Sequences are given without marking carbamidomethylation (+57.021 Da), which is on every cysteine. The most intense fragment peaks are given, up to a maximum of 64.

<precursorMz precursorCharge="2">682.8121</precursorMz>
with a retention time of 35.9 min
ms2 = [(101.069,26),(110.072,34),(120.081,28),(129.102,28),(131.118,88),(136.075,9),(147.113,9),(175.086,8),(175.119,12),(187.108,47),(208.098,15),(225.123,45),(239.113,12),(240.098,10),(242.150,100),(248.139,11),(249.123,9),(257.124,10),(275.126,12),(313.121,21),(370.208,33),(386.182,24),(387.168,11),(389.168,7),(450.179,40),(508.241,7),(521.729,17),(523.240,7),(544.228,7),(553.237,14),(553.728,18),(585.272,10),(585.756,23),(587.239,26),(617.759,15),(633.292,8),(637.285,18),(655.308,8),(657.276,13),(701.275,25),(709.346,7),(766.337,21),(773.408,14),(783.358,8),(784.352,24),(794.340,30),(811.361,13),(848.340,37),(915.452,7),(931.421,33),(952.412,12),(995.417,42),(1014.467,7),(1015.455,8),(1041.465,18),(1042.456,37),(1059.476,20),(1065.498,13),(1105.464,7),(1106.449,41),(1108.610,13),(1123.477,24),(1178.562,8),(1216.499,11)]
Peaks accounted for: 313.121 is y2, 450.179 is y3, 587.239 is y4, 701.275 is y5, 848.340 is y6, 995.417 is y7, 1123.477 is y8, 242.150 is b2, 370.208 is b3, 915.452 is b7, 249.123 is y2-CH4SO, 386.182 is y3-CH4SO, 523.240 is y4-CH4SO, 637.285 is y5-CH4SO, 784.352 is y6-CH4SO, 931.421 is y7-CH4SO, 1059.476 is y8-CH4SO, 1106.449 is y8-NH3, 553.728 is y8-NH3 2+, 617.759 is y9-NH3 2+, 225.123 is b2-NH3, 257.124 is internal-QQ, 275.126 is internal-HH, 389.168 is internal-NHH, 110.072 is H immonium, 120.081 is F immonium
ID: LQQFFNHHM[Oxidation]F
Assignment confidence: 99%
Calculated monoisotopic mass: 1363.6132 Da
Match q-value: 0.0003
Protein match: Myosin type II heavy chain (SMACR_01243, A0A8S8ZIF4)
Residues: 577-586
Protein's organism: Sordaria macrospora
Precursor neutral mass: 1363.610 Da
Termini: one end was not made by the enzyme
Residues whose order the peaks leave open: L1-Q2, M9-F10

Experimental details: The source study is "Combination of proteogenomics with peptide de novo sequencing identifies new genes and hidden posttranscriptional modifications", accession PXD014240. The sample is from Sordaria macrospora. Recorded for this sample: strain: R19027 (wild type); genotype: wild type; genome: PRJNA391581; material: mycelium; time: 7 days; medium: BMM liquid medium; method: trypsin digestion, pH 8. The peptides result from digestion with trypsin.